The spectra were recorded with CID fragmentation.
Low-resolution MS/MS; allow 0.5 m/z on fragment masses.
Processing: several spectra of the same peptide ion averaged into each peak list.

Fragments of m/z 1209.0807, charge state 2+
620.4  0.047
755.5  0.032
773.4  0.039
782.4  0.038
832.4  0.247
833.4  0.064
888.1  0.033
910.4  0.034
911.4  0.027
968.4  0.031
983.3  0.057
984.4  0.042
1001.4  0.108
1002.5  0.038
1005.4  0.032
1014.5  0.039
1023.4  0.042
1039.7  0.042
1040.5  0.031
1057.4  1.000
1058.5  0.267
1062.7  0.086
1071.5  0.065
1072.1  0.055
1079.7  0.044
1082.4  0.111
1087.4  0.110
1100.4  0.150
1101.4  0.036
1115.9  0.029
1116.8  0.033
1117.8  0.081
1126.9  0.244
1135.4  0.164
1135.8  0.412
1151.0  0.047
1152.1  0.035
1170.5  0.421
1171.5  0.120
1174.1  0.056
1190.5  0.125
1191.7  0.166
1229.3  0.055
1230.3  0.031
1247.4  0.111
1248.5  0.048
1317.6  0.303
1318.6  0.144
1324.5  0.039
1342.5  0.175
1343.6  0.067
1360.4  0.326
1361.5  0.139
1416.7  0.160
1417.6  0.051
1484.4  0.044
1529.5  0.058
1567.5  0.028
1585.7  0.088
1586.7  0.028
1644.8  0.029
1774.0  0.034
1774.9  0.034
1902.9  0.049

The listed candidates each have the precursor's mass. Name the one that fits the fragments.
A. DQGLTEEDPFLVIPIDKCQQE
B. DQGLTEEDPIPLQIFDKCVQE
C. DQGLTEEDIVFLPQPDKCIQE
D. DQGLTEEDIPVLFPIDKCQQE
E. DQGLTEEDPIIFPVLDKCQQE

Answer: C
For the b and y ions, the match counts are 10 for A, 10 for B, 21 for C, 12 for D and 10 for E.

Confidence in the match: firm, 99%
Peaks accounted for: 773.4 = b7+, 832.4 = y7+, 833.4 = y7+ isotope, 983.3 = b9-H2O+, 1001.4 = b9+, 1057.4 = y9+, 1058.5 = y9+ isotope, 1071.5 = b19++, 1082.4 = b10-H2O+, 1087.4 = y19++, 1100.4 = b10+, 1101.4 = b10+ isotope, 1135.8 = b20++, 1170.5 = y10+, 1171.5 = y10+ isotope, 1247.4 = b11+, 1248.5 = b11+ isotope, 1317.6 = y11+, 1318.6 = y11+ isotope, 1342.5 = b12-H2O+, 1360.4 = b12+, 1361.5 = b12+ isotope, 1416.7 = y12+, 1417.6 = y12+ isotope, 1585.7 = b14+, 1586.7 = b14+ isotope, 1644.8 = y14+, 1902.9 = y16+